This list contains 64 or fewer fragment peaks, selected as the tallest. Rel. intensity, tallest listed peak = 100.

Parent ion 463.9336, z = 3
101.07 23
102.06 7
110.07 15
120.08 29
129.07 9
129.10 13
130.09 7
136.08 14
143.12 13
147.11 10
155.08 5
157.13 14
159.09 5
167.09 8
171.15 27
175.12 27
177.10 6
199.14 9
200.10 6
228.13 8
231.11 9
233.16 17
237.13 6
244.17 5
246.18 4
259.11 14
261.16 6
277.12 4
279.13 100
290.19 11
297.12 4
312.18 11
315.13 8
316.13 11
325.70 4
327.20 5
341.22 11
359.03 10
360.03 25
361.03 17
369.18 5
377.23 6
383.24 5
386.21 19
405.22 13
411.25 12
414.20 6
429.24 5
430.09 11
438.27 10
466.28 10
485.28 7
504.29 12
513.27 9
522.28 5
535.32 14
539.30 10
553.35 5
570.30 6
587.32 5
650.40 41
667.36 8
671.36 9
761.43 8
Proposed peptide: VVQADVQPGLHVK [99%]
Error: +1.0 ppm
Cleavages seen: 8 of 12
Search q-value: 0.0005
Measured neutral mass: 1388.779 Da
Order taken from the database: A4-D5, V6-Q7, G9-L10
Peaks accounted for: 101.07 is Q immonium | 110.07 is H immonium | 129.10 is y1-H2O | 130.09 is y1-NH3 | 147.11 is y1 | 171.15 is a2 | 199.14 is b2 | 246.18 is y2 | 325.70 is y6++ | 327.20 is b3 | 383.24 is y3 | 513.27 is b5 | 553.35 is y5 | 587.32 is y11-H2O++ | 650.40 is y6 | 761.43 is y7-NH3

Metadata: Protease for the digest: trypsin. Tandem mass spectra were obtained on Q Exactive by means of HCD fragmentation.